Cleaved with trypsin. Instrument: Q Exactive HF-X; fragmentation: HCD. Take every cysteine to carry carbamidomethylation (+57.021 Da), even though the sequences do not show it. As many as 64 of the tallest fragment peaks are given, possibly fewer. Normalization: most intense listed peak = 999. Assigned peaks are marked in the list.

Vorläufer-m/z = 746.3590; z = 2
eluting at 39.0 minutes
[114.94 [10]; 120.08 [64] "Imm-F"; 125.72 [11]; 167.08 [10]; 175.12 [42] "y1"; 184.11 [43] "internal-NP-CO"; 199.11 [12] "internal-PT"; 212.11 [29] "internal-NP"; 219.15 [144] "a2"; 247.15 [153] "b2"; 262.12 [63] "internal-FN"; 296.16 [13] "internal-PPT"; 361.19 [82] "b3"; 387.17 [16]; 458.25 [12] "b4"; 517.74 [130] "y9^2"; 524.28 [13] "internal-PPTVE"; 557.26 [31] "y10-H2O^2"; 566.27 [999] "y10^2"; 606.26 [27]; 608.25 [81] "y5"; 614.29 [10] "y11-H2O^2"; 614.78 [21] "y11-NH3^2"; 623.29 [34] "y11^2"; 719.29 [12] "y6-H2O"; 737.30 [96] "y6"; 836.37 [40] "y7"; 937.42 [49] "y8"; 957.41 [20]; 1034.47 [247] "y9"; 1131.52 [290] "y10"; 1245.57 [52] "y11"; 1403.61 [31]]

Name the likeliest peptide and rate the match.
VFNPPTVEGTCDR
Confidence: 0.99
Other possibilities: none found

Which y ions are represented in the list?
y1, y5, y6, y7, y8, y9, y10 and y11.